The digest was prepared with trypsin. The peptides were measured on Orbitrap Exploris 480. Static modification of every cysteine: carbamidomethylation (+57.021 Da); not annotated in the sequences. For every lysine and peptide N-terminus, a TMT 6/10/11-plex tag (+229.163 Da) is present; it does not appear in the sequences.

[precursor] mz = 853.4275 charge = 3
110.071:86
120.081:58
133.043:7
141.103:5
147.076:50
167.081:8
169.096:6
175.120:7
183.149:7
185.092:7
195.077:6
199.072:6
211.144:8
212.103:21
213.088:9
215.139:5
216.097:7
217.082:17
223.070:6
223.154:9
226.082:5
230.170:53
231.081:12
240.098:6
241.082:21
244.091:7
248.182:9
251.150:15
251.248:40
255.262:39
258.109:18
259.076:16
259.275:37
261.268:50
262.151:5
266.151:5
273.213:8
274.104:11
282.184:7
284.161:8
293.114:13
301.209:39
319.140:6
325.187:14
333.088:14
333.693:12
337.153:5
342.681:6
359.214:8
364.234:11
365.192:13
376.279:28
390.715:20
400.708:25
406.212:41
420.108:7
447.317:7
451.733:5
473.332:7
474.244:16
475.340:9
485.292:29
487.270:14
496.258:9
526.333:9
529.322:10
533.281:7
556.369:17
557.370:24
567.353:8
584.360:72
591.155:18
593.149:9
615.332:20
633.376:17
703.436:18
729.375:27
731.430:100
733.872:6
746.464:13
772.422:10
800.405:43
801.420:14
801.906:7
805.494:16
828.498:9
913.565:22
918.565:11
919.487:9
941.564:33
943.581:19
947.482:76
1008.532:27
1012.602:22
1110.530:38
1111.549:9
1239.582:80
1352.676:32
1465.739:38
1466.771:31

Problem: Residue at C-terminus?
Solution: It is glutamine (Q).

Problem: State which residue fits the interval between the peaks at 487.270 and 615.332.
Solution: Between the peaks lies a gap of 128.062, matching glutamine (Q), for which the residue mass is 128.059.

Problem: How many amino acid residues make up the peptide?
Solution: 19 residues.

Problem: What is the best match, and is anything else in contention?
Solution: EQQNAFYEILHLPNLNEEQ - confident

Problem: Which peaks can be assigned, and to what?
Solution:
imm. H	110.071
imm. F	120.081
y1	147.076
cleaved tag	230.170
y2-H2O	258.109
int LPN	325.187
b1	359.214
int ILH	364.234
b2	487.270
b3	615.332
b4	729.375
b5	800.405
b11++	801.906
a6	919.487
b6	947.482
b7	1110.530
b8	1239.582
b9	1352.676
b10	1465.739

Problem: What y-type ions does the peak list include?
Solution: y1.